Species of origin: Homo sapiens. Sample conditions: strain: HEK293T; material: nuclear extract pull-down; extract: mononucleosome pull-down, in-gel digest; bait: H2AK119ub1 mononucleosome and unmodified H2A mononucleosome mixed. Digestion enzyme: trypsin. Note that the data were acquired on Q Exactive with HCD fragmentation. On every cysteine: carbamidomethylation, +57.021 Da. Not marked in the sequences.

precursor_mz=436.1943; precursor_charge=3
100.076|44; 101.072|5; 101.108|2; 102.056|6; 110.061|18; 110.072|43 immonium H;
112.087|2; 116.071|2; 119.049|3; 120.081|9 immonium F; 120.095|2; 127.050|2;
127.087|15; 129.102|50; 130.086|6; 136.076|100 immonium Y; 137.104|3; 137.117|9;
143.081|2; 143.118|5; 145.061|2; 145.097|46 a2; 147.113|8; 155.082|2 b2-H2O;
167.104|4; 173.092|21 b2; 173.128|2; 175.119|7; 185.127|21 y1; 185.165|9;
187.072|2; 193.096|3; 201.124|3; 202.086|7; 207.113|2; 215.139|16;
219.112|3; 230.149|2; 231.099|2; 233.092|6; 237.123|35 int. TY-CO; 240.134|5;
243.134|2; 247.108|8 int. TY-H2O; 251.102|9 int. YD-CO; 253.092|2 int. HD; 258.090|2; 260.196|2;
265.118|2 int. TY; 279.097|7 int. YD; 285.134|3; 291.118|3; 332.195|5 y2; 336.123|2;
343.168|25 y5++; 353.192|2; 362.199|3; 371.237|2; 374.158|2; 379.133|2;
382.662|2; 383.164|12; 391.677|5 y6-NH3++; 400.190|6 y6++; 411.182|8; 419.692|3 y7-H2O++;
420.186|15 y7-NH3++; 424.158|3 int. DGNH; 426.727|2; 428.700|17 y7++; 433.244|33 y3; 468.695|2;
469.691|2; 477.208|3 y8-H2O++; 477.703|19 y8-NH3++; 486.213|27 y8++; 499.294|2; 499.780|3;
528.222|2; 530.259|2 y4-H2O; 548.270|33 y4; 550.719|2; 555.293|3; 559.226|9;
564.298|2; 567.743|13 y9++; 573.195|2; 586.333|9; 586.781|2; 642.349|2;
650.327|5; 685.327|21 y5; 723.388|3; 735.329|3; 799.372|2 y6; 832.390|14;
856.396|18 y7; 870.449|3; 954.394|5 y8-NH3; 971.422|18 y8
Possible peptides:
1. ATYDGNHDTFR[Label:13C(6)15N(4)] (0.99)
Modifications: a heavy SILAC label on R11
Elemental formula: C49[13C]6H77N13[15N]4O20
Calculated monoisotopic mass: 1305.5613 Da
Error: -0.2 ppm
Intensity explained: 61%
Observed mass: 1305.561 Da